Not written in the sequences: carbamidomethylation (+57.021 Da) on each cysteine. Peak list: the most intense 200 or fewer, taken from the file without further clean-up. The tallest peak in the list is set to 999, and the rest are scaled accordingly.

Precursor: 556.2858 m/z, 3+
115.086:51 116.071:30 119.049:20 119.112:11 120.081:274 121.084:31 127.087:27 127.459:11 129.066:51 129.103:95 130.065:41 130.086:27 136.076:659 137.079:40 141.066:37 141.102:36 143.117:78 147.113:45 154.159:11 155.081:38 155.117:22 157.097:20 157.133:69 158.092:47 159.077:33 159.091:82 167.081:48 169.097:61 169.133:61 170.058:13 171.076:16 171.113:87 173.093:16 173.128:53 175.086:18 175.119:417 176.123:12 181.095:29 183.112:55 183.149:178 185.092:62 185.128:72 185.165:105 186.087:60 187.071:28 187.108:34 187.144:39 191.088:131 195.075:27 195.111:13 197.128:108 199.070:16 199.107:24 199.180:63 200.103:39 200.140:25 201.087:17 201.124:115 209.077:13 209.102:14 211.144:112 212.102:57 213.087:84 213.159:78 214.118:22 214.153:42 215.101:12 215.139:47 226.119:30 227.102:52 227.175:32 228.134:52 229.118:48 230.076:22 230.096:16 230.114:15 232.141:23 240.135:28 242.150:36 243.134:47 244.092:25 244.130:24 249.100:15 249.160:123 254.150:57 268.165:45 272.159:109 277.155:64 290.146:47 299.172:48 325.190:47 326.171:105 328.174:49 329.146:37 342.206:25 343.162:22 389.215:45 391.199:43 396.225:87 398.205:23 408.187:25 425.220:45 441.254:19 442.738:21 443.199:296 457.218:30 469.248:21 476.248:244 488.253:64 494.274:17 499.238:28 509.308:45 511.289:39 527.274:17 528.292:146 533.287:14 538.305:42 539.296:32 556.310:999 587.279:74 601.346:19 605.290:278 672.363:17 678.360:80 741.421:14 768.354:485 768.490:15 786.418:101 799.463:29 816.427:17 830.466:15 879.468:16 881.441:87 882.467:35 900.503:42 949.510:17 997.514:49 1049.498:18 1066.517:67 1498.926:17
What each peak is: 175.119: y1 | 290.146: y2 | 389.215: y3 | 195.111: y3^2+ | 476.248: y4 | 605.290: y5 | 768.354: y6 | 881.441: y7 | 1066.517: y9 | 277.155: b2 | 391.199: b3 | 488.253: b4 | 786.418: b7 | 158.092: y1-NH3 | 230.114: y4-NH3^2+ | 587.279: y5-H2O | 1049.498: y9-NH3 | 882.467: b8-NH3 | 249.160: a2 | 268.165: internal PLG | 299.172: internal LGQ | 325.190: internal NPL | 396.225: internal PLGQ | 509.308: internal PLGQI | 136.076: immonium Y | 137.079: immonium Y isotope | 176.123: y1 isotope
Top hit: IYNPLGQIYESVDR, secure
Molecular formula: C75H115N19O24; Error: -0.4 ppm; Explained intensity: 34%; Backbone bonds with an ion: 11 of 13; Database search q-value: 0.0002; From protein: Pyruvate dehydrogenase E1 component (aceE1, A0ABY3Z6V9); Precursor neutral mass: 1665.836 Da

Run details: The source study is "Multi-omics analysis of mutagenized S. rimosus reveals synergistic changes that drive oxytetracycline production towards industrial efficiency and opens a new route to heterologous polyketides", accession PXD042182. Source species: Streptomyces rimosus subsp. rimosus. Sample details: material: cells. Enzyme: trypsin. The data come from Q Exactive HF. Fragments with a clear isotope pattern were recalculated as singly charged ions.